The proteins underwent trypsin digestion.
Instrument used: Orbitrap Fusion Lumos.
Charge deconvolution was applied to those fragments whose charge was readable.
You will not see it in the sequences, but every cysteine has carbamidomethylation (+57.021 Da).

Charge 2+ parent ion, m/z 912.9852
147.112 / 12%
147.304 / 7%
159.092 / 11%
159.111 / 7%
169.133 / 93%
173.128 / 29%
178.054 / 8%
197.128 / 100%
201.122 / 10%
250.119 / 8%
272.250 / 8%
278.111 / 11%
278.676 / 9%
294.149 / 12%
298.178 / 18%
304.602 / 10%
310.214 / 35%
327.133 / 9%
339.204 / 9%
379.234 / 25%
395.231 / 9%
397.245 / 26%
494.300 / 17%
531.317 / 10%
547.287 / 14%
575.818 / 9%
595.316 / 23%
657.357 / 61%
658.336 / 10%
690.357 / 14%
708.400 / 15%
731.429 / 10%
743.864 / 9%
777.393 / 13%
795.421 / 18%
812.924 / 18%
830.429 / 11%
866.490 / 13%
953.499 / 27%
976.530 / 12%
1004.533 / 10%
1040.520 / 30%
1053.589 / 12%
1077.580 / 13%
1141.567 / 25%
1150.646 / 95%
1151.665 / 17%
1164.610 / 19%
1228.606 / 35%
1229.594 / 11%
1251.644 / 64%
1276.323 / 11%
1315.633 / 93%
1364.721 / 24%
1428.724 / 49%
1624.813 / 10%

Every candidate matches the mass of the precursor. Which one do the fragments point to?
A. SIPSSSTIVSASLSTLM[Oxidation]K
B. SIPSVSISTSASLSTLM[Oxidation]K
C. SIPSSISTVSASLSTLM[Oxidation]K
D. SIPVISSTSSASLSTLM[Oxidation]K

D.

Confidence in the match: 99%
Assignments: y1 147.11 | a2 173.13 | b2 201.12 | y2 294.15 | b3 298.18 | internal-IPV 310.21 | b4-H2O 379.23 | b4 397.25 | y5-CH4SO 531.32 | y5 595.32 | y13²⁺ 658.34 | y6 708.40 | y7-CH4SO 731.43 | y7 795.42 | y16²⁺ 812.92 | y9 953.50 | y10-CH4SO 976.53 | y10 1040.52 | y11-CH4SO 1077.58 | y11 1141.57 | y12-CH4SO 1164.61 | y12 1228.61 | y13-CH4SO 1251.64 | y13 1315.63 | y14-CH4SO 1364.72 | y14 1428.72